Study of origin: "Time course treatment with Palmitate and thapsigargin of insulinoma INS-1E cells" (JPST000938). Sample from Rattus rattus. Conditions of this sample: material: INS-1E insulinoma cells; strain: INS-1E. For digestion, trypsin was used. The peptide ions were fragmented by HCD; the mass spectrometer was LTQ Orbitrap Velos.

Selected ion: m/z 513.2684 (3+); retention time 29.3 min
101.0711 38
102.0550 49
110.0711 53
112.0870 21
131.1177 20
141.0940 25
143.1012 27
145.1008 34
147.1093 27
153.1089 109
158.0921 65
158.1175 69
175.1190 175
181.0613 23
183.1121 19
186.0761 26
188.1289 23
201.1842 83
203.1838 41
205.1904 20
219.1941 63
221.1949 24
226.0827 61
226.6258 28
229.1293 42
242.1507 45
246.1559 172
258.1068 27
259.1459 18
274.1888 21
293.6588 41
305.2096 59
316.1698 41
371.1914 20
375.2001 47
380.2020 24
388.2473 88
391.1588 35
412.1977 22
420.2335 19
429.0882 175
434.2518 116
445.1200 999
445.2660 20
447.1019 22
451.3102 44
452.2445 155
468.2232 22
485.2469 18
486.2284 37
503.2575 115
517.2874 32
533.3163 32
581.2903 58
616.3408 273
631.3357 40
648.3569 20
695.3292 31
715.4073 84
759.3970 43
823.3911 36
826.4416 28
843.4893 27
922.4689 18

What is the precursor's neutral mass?
Take the m/z, subtract 1.00728, multiply what remains by 3, and you get 1536.783 Da.

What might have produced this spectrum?
(itraq8)-M(ox)ENQVLQEAR (0.99)

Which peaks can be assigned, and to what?
y5 at 616.3408, y1 at 175.1190, y2 at 246.1559, b1 at 452.2445, y4 at 503.2575, y6 at 715.4073, y1-NH3 at 158.0921, whole tag at 305.2096, b2 at 581.2903, Imm-E at 102.0550, y3 at 375.2001, b4-CH4SO at 759.3970, y2-NH3 at 229.1293, b3-CH4SO at 631.3357, Imm-Q at 101.0711, y4-NH3 at 486.2284, b4 at 823.3911, b2-CH4SO at 517.2874, b3 at 695.3292, y7-NH3 at 826.4416, Imm-R-NH3 at 112.0870, int(LQE) at 371.1914, b5 at 922.4689, y4-H2O at 485.2469

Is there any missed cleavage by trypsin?
None were missed.